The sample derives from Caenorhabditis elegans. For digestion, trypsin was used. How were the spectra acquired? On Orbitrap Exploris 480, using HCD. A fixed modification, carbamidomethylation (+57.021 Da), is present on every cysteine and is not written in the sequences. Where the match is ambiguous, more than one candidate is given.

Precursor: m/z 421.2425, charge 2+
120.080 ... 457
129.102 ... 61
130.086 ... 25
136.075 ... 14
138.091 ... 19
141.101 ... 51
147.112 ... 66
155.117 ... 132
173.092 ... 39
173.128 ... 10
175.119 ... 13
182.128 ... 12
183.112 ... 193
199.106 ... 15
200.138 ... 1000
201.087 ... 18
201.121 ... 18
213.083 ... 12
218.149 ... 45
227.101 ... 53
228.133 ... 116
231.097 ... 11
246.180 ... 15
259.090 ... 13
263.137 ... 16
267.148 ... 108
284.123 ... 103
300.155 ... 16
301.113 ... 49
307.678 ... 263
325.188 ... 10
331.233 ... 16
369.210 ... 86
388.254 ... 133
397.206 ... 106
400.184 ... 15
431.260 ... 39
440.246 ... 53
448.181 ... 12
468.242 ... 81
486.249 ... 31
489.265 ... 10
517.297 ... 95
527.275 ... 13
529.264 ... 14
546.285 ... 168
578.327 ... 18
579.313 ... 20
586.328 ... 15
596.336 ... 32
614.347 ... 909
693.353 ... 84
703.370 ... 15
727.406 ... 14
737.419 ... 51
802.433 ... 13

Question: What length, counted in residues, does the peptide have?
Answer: The peptide has 8 residues.

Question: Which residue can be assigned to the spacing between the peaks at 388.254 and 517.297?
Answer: Gap: 129.043 | Match: glutamate (E) | Residue mass: 129.043

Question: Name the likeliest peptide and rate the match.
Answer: NLPEGLAK 0.99

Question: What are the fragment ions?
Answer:
ion	m/z
a2	200.138
y6	614.347
y6²⁺	307.678
y4	388.254
b2	228.133
int LPEG	397.206
int PEG	284.123
y5	517.297
int PEGLA	468.242
y1	147.112
y1-H2O	129.102
int PE	227.101
y2	218.149
y6-H2O	596.336
y1-NH3	130.086
y2-NH3	201.121
y3	331.233
int EGL	300.155
int PE-CO	199.106
b3	325.188